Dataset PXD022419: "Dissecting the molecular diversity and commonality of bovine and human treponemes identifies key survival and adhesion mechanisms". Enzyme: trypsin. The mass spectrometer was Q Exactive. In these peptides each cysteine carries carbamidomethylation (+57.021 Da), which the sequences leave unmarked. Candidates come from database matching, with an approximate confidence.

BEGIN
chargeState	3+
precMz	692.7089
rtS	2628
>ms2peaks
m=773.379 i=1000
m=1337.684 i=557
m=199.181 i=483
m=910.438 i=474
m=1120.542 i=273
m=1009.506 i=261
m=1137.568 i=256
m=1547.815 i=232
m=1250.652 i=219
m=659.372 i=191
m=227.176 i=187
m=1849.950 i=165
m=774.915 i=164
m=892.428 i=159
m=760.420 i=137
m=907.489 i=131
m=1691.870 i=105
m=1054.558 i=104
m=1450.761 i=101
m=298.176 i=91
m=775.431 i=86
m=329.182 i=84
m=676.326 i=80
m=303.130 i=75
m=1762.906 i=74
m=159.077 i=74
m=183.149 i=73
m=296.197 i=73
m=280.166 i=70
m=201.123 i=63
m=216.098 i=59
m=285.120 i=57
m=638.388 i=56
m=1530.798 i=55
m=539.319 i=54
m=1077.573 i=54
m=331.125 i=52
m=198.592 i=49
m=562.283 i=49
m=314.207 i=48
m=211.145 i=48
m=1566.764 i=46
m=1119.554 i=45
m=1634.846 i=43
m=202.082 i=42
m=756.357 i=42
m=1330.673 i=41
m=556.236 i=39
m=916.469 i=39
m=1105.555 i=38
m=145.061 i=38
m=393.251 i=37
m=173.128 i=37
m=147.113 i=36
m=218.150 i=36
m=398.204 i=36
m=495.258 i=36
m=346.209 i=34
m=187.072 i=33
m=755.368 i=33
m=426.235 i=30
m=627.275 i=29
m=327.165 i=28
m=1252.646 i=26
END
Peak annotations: [(147.113, "y(1) +K"), (218.150, "y(2) +A"), (346.209, "y(3) +Q"), (562.283, "y(5) +SE"), (676.326, "y(6) +N"), (773.379, "y(7) +P"), (910.438, "y(8) +H"), (1009.506, "y(9) +V"), (1137.568, "y(10) +Q"), (1250.652, "y(11) +I"), (1337.684, "y(12) +S"), (1450.761, "y(13) +L"), (1547.815, "y(14) +P"), (1634.846, "y(15) +S"), (1691.870, "y(16) +G"), (1762.906, "y(17) +A"), (1849.950, "y(18) +S"), (227.176, "b(2) +IL"), (314.207, "b(3) +S"), (201.123, "y(2)-NH3"), (329.182, "y(3)-NH3"), (755.368, "y(7)-H2O"), (756.357, "y(7)-NH3"), (892.428, "y(8)-H2O"), (1119.554, "y(10)-H2O"), (1120.542, "y(10)-NH3"), (1530.798, "y(14)-NH3"), (916.469, "y(18)-H2O++"), (296.197, "b(3)-H2O"), (199.181, "a(2)"), (159.077, "internal SA"), (183.149, "internal PL-CO"), (211.145, "internal PL"), (216.098, "internal SAG"), (280.166, "internal SPL-H2O"), (298.176, "internal SPL"), (303.130, "internal SAGS"), (539.319, "internal PLSIQ"), (556.236, "internal PNSEQ"), (627.275, "internal PNSEQA"), (638.388, "internal PLSIQV")]
First choice: ILSAGSPLSIQVHPNSEQAK
Estimated confidence: 0.99
Formula: C90H150N26O30 | Error: +1.8 ppm | Explained intensity: 80% | Source protein: mannose-6-phosphate isomerase (manA, A0AAE6M811) | Observed mass: 2075.105 Da | Order not shown by the fragments: S16-E17
Another precursor seems to contribute: SGGEFFTPQTVSK, 2+, precursor 692.84. Ions: b(2) 145.061, b(3) 202.082, b(4) 331.125, y(6) 659.372, y(7) 760.420, y(8) 907.489, y(9) 1054.558